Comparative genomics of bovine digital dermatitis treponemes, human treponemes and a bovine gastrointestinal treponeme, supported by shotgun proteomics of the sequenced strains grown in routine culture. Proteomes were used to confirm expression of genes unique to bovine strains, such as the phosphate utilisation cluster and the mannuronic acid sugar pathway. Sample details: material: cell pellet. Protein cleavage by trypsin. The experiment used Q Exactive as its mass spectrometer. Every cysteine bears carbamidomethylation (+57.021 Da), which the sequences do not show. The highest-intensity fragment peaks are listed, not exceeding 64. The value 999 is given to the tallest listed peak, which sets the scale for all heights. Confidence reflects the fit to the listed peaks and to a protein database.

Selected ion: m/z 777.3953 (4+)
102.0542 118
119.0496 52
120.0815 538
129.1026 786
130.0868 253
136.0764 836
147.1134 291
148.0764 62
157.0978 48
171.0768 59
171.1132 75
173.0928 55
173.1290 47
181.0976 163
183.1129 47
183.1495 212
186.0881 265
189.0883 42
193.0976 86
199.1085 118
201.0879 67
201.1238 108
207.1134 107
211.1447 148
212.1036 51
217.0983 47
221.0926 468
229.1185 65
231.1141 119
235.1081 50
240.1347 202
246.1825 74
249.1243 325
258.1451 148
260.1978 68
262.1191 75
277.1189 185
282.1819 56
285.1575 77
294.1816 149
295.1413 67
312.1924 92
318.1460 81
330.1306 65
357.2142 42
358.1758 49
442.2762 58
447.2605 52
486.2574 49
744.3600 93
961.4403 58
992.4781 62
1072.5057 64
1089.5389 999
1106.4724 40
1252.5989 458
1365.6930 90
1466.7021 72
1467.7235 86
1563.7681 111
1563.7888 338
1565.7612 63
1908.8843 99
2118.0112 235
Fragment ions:
- 147.11: y1 +K
- 246.18: y2 +V
- 2118.01: y18
- 277.12: b2 +EF
- 1072.51: b18²⁺
- 129.10: y1-H2O
- 130.09: y1-NH3
- 358.18: b3-H2O
- 744.36: b6-H2O
- 486.26: b8-H2O²⁺
- 102.05: a1
- 249.12: a2
- 282.18: int PLA
- 330.13: int AEE
- 357.21: int VEK
- 120.08: imm(F)
ID: EFVEKEVKPLAEEIDEEERFPSETVK (tentative, 60%)
Likely co-fragmented peptide: YGVTSFNPTLYPSERDNMLK, 3+, precursor 778.05. Ions: b2 221.09, y2 260.20, y9 1089.54, y10 1252.60, y11 1365.69, y13 1563.79